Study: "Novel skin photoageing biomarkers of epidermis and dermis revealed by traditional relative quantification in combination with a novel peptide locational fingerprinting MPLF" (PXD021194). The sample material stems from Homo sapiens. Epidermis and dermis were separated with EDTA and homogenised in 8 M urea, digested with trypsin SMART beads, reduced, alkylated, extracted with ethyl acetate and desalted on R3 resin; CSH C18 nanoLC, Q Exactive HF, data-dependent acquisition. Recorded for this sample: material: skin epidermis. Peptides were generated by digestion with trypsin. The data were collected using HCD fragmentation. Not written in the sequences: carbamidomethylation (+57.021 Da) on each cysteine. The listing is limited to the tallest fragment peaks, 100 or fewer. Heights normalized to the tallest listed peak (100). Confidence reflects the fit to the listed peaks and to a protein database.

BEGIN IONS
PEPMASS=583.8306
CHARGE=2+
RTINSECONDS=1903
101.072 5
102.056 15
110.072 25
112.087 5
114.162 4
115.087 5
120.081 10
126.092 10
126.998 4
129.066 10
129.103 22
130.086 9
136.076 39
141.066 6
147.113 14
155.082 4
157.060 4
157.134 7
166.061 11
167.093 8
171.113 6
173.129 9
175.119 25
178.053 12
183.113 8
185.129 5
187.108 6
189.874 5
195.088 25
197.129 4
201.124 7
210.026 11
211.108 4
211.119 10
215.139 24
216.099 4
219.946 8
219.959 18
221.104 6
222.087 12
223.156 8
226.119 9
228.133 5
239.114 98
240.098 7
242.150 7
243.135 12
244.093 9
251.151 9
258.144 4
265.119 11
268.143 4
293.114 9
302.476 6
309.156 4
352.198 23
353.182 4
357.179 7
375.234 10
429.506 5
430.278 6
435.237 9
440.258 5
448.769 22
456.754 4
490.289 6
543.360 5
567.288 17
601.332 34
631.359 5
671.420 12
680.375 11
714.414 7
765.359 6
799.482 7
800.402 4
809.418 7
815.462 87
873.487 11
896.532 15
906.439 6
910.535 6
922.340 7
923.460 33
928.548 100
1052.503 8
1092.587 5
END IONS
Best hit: THITIPESLR (0.99)
Mods: none | Calculated mass: 1165.6455 Da | Source protein: Toll-interacting protein (TOLLIP, Q9H0E2) | Position in protein: 134-143 | Protein's organism: Homo sapiens | Neutral mass: 1165.647 Da
Fragment assignments: 175.119 y(1) | 375.234 y(3) | 601.332 y(5) | 714.414 y(6) | 815.462 y(7) | 928.548 y(8) | 239.114 b(2) | 352.198 b(3) | 910.535 y(8)-H2O | 221.104 b(2)-H2O | 435.237 b(4)-H2O | 211.119 a(2) | 102.056 immonium E | 110.072 immonium H | 112.087 immonium R-NH3